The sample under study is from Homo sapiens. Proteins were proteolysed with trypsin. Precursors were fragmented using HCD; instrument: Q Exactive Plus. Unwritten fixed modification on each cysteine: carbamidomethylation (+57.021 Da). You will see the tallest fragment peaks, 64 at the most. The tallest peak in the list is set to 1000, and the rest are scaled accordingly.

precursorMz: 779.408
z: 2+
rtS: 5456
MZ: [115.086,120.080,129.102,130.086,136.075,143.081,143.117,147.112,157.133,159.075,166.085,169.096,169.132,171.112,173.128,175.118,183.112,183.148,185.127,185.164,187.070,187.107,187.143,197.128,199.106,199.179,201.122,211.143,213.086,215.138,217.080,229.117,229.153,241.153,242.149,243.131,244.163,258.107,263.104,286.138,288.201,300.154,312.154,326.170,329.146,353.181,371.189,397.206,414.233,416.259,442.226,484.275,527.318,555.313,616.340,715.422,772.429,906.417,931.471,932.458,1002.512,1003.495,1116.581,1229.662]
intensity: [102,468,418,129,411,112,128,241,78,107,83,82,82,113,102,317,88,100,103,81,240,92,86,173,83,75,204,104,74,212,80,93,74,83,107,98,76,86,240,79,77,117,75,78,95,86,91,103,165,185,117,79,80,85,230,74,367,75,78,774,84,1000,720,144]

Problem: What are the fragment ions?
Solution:
- 115.086: a2
- 143.081: b2
- 143.117: internal GL-28
- 157.133: internal LA-28
- 159.075: internal Q[+0.9840]G-28
- 171.112: internal GL
- 175.118: y1
- 185.127: internal LA
- 187.070: internal Q[+0.9840]G
- 242.149: internal GAL
- 258.107: internal AQ[+0.9840]G
- 288.201: y2
- 300.154: internal Q[+0.9840]GL
- 329.146: b4
- 371.189: internal AQ[+0.9840]GL
- 414.233: a5
- 416.259: y4
- 442.226: b5
- 527.318: a6
- 555.313: b6
- 616.340: y6
- 772.429: y8
- 932.458: y9
- 1003.495: y10
- 1116.581: y11
- 1229.662: y12

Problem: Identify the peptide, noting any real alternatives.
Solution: AAQ[+0.9840]GLLACGVAQ[+0.9840]GALR
P(correct): 98%
Runners-up: none

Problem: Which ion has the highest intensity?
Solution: m/z 1003.495: y10, the last 10 residues (ACGVAQGALR), charge 1+.

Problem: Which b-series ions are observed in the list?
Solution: b2, b4, b5 and b6.